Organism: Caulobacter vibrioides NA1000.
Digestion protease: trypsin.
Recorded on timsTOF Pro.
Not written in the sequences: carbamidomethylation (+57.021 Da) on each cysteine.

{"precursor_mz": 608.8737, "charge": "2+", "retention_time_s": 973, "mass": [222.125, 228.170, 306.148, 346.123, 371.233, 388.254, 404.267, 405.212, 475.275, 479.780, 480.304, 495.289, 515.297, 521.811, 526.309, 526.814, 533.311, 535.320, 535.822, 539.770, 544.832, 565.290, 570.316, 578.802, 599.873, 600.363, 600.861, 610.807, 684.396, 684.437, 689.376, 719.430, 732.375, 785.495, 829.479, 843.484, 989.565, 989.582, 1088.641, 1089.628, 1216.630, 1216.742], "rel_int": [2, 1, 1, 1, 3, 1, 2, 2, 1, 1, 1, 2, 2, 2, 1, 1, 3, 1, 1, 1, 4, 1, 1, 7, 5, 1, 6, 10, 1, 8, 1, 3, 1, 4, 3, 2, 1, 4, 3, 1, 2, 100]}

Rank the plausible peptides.
- KVGFTPAKQLK (99%)

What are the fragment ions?
  228.170 b2
  371.233 y3-NH3
  388.254 y3
  405.212 int(VGFT)
  495.289 y9^2+
  515.297 b5-H2O
  526.814 b10-H2O^2+
  533.311 b5
  535.822 b10^2+
  544.832 y10^2+
  599.873 precursor-H2O^2+
  600.363 precursor-NH3^2+
  684.437 y6
  785.495 y7
  829.479 b8
  989.582 y9
  1088.641 y10
  1216.742 precursor

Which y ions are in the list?
y3, y6, y7, y9 and y10.

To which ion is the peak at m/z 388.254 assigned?
The signal at m/z 388.254 is annotated y3: the last 3 residues (QLK), charge 1+.